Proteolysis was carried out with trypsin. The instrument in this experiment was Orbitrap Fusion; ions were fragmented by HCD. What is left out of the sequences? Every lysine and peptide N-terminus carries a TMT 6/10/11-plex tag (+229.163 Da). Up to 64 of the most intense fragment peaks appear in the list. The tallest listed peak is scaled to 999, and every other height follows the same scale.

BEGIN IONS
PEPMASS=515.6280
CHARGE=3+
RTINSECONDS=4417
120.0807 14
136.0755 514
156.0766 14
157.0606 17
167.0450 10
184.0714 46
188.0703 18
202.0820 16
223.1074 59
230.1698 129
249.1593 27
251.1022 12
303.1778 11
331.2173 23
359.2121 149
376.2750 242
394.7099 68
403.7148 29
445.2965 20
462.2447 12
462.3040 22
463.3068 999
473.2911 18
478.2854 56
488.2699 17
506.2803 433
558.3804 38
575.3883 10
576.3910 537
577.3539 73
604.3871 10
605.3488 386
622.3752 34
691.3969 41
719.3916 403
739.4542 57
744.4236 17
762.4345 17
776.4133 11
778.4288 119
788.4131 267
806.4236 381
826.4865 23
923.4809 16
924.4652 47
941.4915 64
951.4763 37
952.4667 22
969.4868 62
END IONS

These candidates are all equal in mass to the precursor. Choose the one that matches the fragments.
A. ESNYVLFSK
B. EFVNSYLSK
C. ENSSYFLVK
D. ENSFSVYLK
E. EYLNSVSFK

B, i.e. EFVNSYLSK.

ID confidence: high, 99%
Ion assignments: immonium F = 120.0807, immonium Y = 136.0755, internal-NS-H2O = 184.0714, internal-NS = 202.0820, internal-SY-CO = 223.1074, cleaved tag = 230.1698, internal-SY = 251.1022, a1 = 331.2173, b1 = 359.2121, y1 = 376.2750, y2-H2O = 445.2965, y2 = 463.3068, a2 = 478.2854, b2-H2O = 488.2699, b2 = 506.2803, y3-H2O = 558.3804, y3 = 576.3910, a3 = 577.3539, b3 = 605.3488, a4 = 691.3969, b4 = 719.3916, y4 = 739.4542, a5 = 778.4288, b5-H2O = 788.4131, b5 = 806.4236, y5 = 826.4865, a6 = 941.4915, b6-H2O = 951.4763, b6-NH3 = 952.4667, b6 = 969.4868